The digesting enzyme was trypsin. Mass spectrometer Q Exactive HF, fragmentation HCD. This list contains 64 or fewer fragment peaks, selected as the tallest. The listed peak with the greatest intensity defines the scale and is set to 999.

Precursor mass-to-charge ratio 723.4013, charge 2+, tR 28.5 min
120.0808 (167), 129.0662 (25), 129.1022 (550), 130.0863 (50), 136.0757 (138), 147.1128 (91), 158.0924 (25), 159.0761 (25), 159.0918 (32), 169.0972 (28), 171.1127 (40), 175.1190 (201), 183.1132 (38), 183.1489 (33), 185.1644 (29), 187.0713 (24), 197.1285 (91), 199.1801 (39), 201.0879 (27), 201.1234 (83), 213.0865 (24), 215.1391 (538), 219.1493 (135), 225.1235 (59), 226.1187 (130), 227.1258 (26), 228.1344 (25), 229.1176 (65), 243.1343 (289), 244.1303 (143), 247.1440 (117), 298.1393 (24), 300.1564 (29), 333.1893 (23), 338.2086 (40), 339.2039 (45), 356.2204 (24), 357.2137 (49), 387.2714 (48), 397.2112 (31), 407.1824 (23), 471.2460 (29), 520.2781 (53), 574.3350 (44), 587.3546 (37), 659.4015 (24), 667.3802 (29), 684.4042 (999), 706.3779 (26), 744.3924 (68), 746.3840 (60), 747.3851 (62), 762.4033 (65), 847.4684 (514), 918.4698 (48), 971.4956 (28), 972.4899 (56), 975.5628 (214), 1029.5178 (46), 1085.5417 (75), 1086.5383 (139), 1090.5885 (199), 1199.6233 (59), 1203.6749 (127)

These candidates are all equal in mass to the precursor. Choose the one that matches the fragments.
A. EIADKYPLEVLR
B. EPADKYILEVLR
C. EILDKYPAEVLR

Candidate C, EILDKYPAEVLR. Looking at matched b and y ions, we get 4 for A, 3 for B and 12 for C.

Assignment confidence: high
Identified fragments:
Y immonium: 136.0757
y(1)-NH3: 158.0924
int(PA): 169.0972
y(1): 175.1190
int(AE): 201.0879
int(LD-CO): 201.1234
a(2): 215.1391
b(2)-H2O: 225.1235
int(LD): 229.1176
b(2): 243.1343
int(DK): 244.1303
int(PAE): 298.1393
int(AEV): 300.1564
b(3)-H2O: 338.2086
b(3): 356.2204
int(LDK): 357.2137
y(3): 387.2714
int(PAEV): 397.2112
b(4): 471.2460
int(LDKY): 520.2781
y(5): 587.3546
y(6)-NH3: 667.3802
y(6): 684.4042
b(6)-H2O: 744.3924
b(6): 762.4033
y(7): 847.4684
y(8): 975.5628
y(9): 1090.5885
y(10): 1203.6749